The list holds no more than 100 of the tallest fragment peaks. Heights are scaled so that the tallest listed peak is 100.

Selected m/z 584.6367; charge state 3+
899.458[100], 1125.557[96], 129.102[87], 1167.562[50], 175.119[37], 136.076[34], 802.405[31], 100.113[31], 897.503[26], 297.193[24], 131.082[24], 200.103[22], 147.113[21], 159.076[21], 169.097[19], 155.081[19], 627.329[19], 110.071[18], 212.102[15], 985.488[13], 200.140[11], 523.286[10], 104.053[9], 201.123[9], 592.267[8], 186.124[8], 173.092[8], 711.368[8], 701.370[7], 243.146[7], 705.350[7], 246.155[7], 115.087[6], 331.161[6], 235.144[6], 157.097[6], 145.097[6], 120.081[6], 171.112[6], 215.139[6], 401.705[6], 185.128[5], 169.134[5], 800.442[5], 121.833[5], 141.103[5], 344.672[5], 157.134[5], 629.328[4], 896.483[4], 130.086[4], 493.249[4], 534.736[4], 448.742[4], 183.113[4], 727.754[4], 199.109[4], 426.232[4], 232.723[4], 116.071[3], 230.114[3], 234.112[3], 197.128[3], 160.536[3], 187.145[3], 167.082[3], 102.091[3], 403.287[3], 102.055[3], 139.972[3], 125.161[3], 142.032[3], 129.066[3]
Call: ASATPAKPEPPLNESSR - confident
Molecular formula: C74H122N22O27
Explained intensity: 43%
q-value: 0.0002
Species: Trypanosoma brucei
Explained peaks:
* 102.055 = E immonium
* 131.082 = a2
* 159.076 = b2
* 175.119 = y1
* 212.102 = b3-H2O
* 230.114 = b3
* 297.193 = internal PAK
* 331.161 = b4
* 401.705 = y7^2+
* 426.232 = internal AKPE
* 523.286 = internal PAKPE
* 592.267 = y5
* 627.329 = y11^2+
* 629.328 = b13-NH3^2+
* 705.350 = y6
* 711.368 = y13^2+
* 802.405 = y7
* 899.458 = y8
* 1125.557 = y10

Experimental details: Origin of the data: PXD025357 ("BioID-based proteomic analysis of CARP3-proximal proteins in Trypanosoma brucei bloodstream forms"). This one is from Trypanosoma brucei. Sample conditions: material: cells; time: bloodstream form. enzyme=trypsin. The instrument was Q Exactive. Multiply charged fragments may be listed at their singly charged m/z, since the data were charge-deconvoluted.